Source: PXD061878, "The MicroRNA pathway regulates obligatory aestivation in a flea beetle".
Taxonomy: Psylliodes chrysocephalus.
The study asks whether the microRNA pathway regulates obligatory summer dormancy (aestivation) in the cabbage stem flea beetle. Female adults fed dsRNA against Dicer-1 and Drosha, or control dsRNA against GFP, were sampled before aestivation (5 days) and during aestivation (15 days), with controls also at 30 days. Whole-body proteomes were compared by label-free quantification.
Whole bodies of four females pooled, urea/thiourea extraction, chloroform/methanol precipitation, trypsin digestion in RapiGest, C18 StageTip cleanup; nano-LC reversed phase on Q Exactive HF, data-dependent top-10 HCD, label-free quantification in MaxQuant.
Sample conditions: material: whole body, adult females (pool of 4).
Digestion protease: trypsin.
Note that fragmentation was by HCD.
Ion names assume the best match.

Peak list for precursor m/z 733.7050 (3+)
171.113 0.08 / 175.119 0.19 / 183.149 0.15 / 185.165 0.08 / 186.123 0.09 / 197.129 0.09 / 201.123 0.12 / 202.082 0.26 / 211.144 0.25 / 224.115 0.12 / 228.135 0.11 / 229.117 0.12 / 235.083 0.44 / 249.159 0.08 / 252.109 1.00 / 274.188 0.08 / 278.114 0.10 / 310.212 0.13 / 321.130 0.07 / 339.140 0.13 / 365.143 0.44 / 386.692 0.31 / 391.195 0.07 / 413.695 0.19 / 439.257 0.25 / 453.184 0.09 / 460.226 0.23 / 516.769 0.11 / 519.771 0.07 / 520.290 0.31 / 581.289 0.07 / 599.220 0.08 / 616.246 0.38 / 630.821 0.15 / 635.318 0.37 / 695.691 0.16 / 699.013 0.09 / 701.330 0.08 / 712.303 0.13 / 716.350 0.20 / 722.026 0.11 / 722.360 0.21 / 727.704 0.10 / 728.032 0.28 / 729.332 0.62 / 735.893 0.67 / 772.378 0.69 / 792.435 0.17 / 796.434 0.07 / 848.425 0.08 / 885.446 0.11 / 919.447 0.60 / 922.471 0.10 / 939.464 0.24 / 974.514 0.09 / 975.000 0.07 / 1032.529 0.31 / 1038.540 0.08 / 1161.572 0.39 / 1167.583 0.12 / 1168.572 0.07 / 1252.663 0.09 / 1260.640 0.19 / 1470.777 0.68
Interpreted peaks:
y1 175.119
y4 520.290
y5 635.318
y6 772.378
y6(2+) 386.692
y7 919.447
y7(2+) 460.226
y8 1032.529
y8(2+) 516.769
y9 1161.572
y9(2+) 581.289
y10 1260.640
y10(2+) 630.821
y12 1470.777
y12(2+) 735.893
y13(2+) 792.435
y17(3+) 695.691
b2 252.109
b3 339.140
b4 453.184
b5 616.246
b6 729.332
b7(2+) 413.695
b8 939.464
b9 1038.540
b9(2+) 519.771
b10 1167.583
y15-NH3(2+) 922.471
b2-NH3 235.083
b3-H2O 321.130
b5-NH3 599.220
b6-NH3 712.303
a2 224.115
parent-H2O(3+) 727.704
parent-NH3(3+) 728.032
int IP-CO 183.149
int VE-CO 201.123
int SN 202.082
int IP 211.144
int VE 229.117
int NY 278.114
int PLV 310.212
int SNY 365.143
int NYI 391.195
int PLVE 439.257
Match: NHSNYIPLVELFHDTIMR
Estimated confidence: 99%
Lower-ranked matches: none in contention
Modifications: none | Intensity explained: 86% | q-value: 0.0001 | Taxon: Psylliodes chrysocephalus | Measured neutral mass: 2198.093 Da